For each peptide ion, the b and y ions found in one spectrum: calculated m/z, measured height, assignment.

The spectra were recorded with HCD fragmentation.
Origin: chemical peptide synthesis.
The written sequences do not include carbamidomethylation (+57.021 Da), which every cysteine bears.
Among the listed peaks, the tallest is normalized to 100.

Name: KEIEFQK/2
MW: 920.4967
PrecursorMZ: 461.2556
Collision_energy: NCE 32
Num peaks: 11
147.113 49 y1
258.145 47 b2
275.171 26 y2
371.229 14 b3
422.240 49 y3
500.271 18 b4
551.282 39 y4
647.340 37 b5
664.366 98 y5
775.398 27 b6
793.409 100 y6

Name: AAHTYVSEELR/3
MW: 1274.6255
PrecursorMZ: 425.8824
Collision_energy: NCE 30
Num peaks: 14
143.081 1 b2
175.119 26 y1
280.140 12 b3
288.203 42 y2
317.164 3 y5++
365.680 2 b7++
381.188 20 b4
417.246 49 y3
544.251 29 b5
546.288 41 y4
633.320 100 y5
643.320 12 b6
730.352 2 b7
732.389 3 y6

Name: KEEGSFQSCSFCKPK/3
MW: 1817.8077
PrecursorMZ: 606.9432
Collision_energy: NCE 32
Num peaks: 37
147.113 13 y1
244.166 64 y2
258.145 7 b2
266.649 5 y4++
339.658 4 b6++
340.183 5 y5++
372.261 24 y3
383.699 13 y6++
387.187 9 b3
403.688 10 b7++
444.209 5 b4
447.204 14 b8++
463.715 23 y7++
507.231 24 y8++
531.241 55 b5
532.291 39 y4
571.260 7 y9++
644.269 4 b11++
644.794 11 y10++
678.309 74 b6
679.360 47 y5
688.310 5 y11++
716.821 16 y12++
766.392 100 y6
781.342 27 y13++
806.368 30 b7
836.858 19 b14++
845.864 31 y14++
893.400 16 b8
926.422 54 y7
1013.454 98 y8
1053.431 4 b9
1140.463 10 b10
1141.513 13 y9
1287.531 3 b11
1288.581 4 y10
1447.562 6 b12

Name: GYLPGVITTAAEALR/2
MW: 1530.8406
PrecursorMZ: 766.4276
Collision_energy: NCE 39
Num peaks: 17
175.119 33 y1
221.092 54 b2
288.203 4 y2
334.176 6 b3
359.240 27 y3
488.283 7 y4
551.317 3 y11++
559.320 26 y5
587.319 4 b6
599.843 4 y12++
630.357 27 y6
731.405 39 y7
832.452 100 y8
945.536 76 y9
1044.605 14 y10
1101.626 33 y11
1198.679 78 y12

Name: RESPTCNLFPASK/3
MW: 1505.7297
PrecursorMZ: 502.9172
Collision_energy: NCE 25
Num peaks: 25
147.113 5 y1
201.621 6 y4++
234.145 11 y2
235.622 5 b4++
275.155 5 y5++
286.145 11 b5++
305.182 6 y3
366.161 3 b6++
373.183 24 b3
388.719 2 y7++
402.235 100 y4
423.182 10 b7++
468.734 8 y8++
470.236 1 b4
479.724 25 b8++
549.303 95 y5
567.784 1 y10++
571.283 51 b5
662.387 26 y6
731.314 17 b6
776.430 35 y7
845.357 42 b7
936.461 9 y8
958.441 14 b8
1105.510 2 b9

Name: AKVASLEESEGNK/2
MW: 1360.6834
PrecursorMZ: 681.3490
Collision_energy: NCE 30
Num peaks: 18
147.113 13 y1
200.139 68 b2
261.156 3 y2
299.208 39 b3
318.177 14 y3
370.245 12 b4
447.220 3 y4
457.277 4 b5
534.252 13 y5
570.361 3 b6
645.830 23 y12++
663.294 18 y6
792.337 18 y7
905.421 21 y8
992.453 51 y9
1044.521 4 b10
1063.490 100 y10
1162.559 93 y11

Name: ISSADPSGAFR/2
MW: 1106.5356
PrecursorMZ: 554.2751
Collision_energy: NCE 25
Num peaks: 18
175.119 2 y1
201.123 41 b2
288.155 4 b3
317.669 19 y6++
322.187 3 y2
359.193 5 b4
375.182 8 y7++
393.224 1 y3
450.246 4 y4
454.217 9 y9++
474.219 26 b5
497.733 10 y10++
537.278 5 y5
634.331 100 y6
749.358 29 y7
820.395 13 y8
907.427 44 y9
994.459 27 y10

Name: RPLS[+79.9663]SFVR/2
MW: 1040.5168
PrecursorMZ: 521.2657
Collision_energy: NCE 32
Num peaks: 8
175.119 100 y1
254.161 50 b2
274.187 11 y2
367.245 10 b3
508.288 28 y4
675.286 8 y5
768.344 9 b6
867.412 7 b7

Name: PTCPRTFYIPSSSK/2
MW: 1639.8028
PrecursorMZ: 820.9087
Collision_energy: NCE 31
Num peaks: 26
147.113 10 y1
199.108 3 b2
234.145 19 y2
321.177 20 y3
391.208 1 y7++
408.209 6 y4
505.262 100 y5
512.239 9 b8++
568.781 5 b9++
612.292 2 b5
617.308 4 b10++
618.346 6 y6
660.824 2 b11++
713.340 3 b6
721.858 4 y12++
772.382 3 y13++
781.409 2 y7
860.408 3 b7
928.477 1 y8
1023.472 17 b8
1136.556 74 b9
1282.679 4 y11
1320.641 5 b11
1407.673 4 b12
1442.710 1 y12
1494.705 4 b13

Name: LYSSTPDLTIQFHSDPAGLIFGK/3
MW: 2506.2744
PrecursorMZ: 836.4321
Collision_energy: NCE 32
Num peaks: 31
147.113 15 y1
204.134 40 y2
277.155 89 b2
351.203 85 y3
364.187 31 b3
464.287 31 y4
552.266 3 b5
571.304 5 y11++
577.371 6 y5
634.392 11 y6
644.838 3 y12++
705.429 2 y7
708.867 6 y13++
765.409 9 y14++
802.482 100 y8
815.933 21 y15++
872.475 22 y16++
917.509 14 y9
929.989 8 y17++
978.515 92 y18++
1004.541 29 y10
1029.039 14 y19++
1072.555 11 y20++
1116.071 32 y21++
1141.600 38 y11
1197.602 6 y22++
1288.668 28 y12
1416.727 20 y13
1529.811 11 y14
1630.859 6 y15
1956.023 2 y18

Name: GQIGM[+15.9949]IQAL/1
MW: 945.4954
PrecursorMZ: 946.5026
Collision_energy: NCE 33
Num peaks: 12
132.102 16 y1
186.087 92 b2
203.139 3 y2
299.171 45 b3
331.198 27 y3
356.193 35 b4
444.282 14 y4
503.228 100 b5
616.312 43 b6
744.371 11 b7
761.423 7 y7
815.408 10 b8

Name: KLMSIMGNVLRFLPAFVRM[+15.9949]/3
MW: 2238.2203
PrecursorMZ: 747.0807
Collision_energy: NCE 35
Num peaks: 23
166.053 58 y1
242.186 31 b2
287.175 2 b5++
368.694 7 y6++
373.227 18 b3
460.259 4 b4
573.343 9 b5
622.354 7 b11++
639.328 2 y5
682.897 2 y11++
695.888 4 b12++
704.383 7 b6
752.431 11 b13++
768.429 29 y13++
833.950 42 y14++
875.448 2 b8
890.492 24 y15++
910.010 4 b16++
934.008 49 y16++
959.544 4 b17++
996.534 4 y8
999.528 100 y17++
1056.070 47 y18++

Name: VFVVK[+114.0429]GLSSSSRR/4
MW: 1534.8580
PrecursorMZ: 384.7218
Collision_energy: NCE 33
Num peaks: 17
175.119 14 y1
247.144 36 b2
296.662 3 y5++
340.178 17 y6++
346.213 7 b3
364.535 1 y9+++
396.720 10 y7++
397.558 5 y10+++
418.252 1 y3
425.230 100 y8++
505.284 1 y4
546.299 54 y9++
592.316 3 y5
595.834 51 y10++
645.368 8 y11++
679.348 5 y6
849.454 4 y8

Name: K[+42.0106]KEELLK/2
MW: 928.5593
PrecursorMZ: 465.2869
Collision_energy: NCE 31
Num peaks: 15
147.113 100 y1
260.197 33 y2
279.150 2 b4++
299.208 29 b2
335.692 7 b5++
373.281 13 y3
380.234 3 y6++
392.234 1 b6++
428.250 13 b3
502.324 10 y4
557.293 24 b4
631.366 50 y5
670.377 60 b5
759.461 30 y6
783.461 29 b6